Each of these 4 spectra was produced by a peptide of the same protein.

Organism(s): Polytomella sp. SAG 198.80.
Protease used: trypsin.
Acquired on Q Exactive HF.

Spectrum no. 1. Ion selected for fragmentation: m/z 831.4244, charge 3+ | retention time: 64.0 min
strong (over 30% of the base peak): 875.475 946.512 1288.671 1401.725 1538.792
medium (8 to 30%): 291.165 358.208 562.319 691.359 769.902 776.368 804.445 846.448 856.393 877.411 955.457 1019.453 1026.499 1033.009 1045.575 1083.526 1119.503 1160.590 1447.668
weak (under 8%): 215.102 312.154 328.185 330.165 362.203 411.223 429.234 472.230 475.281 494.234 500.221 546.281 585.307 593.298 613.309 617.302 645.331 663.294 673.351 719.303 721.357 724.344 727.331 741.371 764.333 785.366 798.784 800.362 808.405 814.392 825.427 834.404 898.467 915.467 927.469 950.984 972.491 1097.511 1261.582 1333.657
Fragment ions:
m/z 1288.671: y14+
m/z 946.512: y10+
m/z 875.475: y9+
m/z 1538.792: y16+
m/z 691.359: y7+
m/z 804.445: y8+
m/z 562.319: y6+
m/z 1045.575: y11+
m/z 769.902: y16++
m/z 1447.668: b13+
m/z 291.165: y3+
m/z 950.984: y19++
m/z 915.467: y18++
m/z 411.223: b4-H2O+
m/z 362.203: y4+
m/z 215.102: b2+
m/z 312.154: int. DLT-H2O
m/z 475.281: y5+
m/z 825.427: p-H2O+++
m/z 673.351: y7-H2O+
m/z 328.185: b3+
m/z 724.344: b13++
m/z 330.165: int. DLT
m/z 500.221: int. AYQH
m/z 429.234: b4+
m/z 645.331: b6-H2O+
Call: VDLTYAYQHLGADVAALESLASGK
How sure: near certain

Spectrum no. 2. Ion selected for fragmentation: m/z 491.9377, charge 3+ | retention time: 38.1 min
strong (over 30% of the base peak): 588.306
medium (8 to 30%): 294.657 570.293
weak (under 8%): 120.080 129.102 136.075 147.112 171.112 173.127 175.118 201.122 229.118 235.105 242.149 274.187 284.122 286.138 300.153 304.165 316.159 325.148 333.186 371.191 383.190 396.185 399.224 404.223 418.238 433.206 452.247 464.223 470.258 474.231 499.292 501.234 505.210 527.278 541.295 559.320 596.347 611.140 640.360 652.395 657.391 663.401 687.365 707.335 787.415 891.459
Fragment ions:
m/z 588.306: y6+
m/z 570.293: y6-H2O+
m/z 294.657: y6++
m/z 687.365: y7+
m/z 891.459: y9+
m/z 120.080: imm F
m/z 404.223: y4+
m/z 640.360: b7+
m/z 470.258: b5+
m/z 175.118: y1+
m/z 371.191: int. AALD
m/z 300.153: int. ALD
m/z 201.122: int. LD-CO
m/z 452.247: b5-H2O+
m/z 474.231: y5-NH3+
m/z 333.186: y3+
m/z 171.112: b2+
m/z 433.206: int. DIGF
m/z 304.165: int. GFV
m/z 242.149: b3+
m/z 399.224: int. LDIG
m/z 286.138: y6-NH3++
m/z 229.118: int. LD
m/z 316.159: y3-NH3+
Call: VAALDIGFVPSASAR
How sure: near certain

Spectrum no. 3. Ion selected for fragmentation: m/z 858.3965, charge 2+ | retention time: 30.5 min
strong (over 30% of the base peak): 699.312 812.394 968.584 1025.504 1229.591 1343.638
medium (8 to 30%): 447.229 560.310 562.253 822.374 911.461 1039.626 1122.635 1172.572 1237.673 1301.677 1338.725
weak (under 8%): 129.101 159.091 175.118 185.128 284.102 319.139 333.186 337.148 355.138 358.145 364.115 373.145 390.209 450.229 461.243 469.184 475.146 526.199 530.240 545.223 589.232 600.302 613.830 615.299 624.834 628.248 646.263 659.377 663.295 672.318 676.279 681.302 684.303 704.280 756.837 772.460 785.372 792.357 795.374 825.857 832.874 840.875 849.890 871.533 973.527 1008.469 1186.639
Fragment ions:
m/z 812.394: y7+
m/z 1229.591: y11+
m/z 1025.504: y9+
m/z 1343.638: y12+
m/z 699.312: y6+
m/z 1172.572: y10+
m/z 911.461: y8+
m/z 447.229: y4+
m/z 562.253: y5+
m/z 526.199: b5-H2O+
m/z 672.318: y12++
m/z 1008.469: y9-NH3+
m/z 159.091: imm W
m/z 795.374: y7-NH3+
m/z 681.302: y6-H2O+
m/z 545.223: y5-NH3+
m/z 175.118: y1+
m/z 355.138: b3-H2O+
m/z 615.299: y11++
m/z 469.184: b4-H2O+
m/z 333.186: y3+
m/z 373.145: b3+
m/z 319.139: int. NGF
Call: EGWNGFNVLHDNASR
How sure: near certain

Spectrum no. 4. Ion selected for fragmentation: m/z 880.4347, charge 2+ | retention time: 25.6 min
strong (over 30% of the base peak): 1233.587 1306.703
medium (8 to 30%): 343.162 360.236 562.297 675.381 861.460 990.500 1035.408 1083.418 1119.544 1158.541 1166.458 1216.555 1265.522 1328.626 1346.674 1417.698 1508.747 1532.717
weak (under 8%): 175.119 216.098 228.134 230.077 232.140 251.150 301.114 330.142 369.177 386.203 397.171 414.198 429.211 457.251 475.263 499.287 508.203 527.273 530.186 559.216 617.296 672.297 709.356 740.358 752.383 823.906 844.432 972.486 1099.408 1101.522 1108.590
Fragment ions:
m/z 1233.587: y10+
m/z 990.500: y8+
m/z 1346.674: y11+
m/z 861.460: y7+
m/z 1119.544: y9+
m/z 1216.555: y10-NH3+
m/z 1417.698: y12+
m/z 360.236: y3+
m/z 675.381: y6+
m/z 343.162: b3+
m/z 562.297: y5+
m/z 414.198: b4+
m/z 1101.522: y9-H2O+
m/z 972.486: y8-H2O+
m/z 301.114: int. NDA
m/z 429.211: int. EWL
m/z 457.251: y4-H2O+
m/z 386.203: a4+
m/z 397.171: b4-NH3+
m/z 709.356: y12++
m/z 228.134: b2+
m/z 617.296: y10++
m/z 844.432: y7-NH3+
m/z 559.216: int. NEEW
m/z 475.263: y4+
m/z 230.077: int. ND
m/z 232.140: y2+
m/z 175.119: y1+
Call: LNDAINEEWLSDKGR
How sure: near certain

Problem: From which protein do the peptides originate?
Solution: 4Fe-4S Mo/W bis-MGD-type domain-containing protein (PPAR00522_LOCUS2517, A0A7S0YAQ0, Polytomella parva).

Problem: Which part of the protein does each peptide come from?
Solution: LNDAINEEWLSDKGR (14-28), VDLTYAYQHLGADVAALESLASGK (169-192), EGWNGFNVLHDNASR (238-252), VAALDIGFVPSASAR (253-267).

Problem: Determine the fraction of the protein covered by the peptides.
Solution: 16% of the protein: 69 of 445 residues.